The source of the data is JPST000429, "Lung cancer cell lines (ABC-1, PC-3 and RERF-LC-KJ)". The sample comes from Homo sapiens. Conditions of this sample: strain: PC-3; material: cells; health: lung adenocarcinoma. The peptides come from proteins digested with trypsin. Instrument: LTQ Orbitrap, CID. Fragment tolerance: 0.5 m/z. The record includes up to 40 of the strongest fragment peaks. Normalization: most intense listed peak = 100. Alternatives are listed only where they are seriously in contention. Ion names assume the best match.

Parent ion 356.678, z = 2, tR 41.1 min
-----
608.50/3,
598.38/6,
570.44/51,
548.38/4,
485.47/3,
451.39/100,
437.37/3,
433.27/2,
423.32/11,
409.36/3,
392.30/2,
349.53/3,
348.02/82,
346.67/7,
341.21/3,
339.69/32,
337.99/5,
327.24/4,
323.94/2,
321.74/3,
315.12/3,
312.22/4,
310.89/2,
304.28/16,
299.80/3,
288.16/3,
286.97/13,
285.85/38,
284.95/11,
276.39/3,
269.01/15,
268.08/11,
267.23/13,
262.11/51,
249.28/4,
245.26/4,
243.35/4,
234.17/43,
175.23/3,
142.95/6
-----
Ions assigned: 175.23 = y1; 245.26 = y2-NH3; 262.11 = y2; 285.85 = y5++; 348.02 = prec-H2O++; 423.32 = a5; 433.27 = b5-H2O; 451.39 = b5; 570.44 = y5
Best hit: AANGHSR
Match confidence: 65%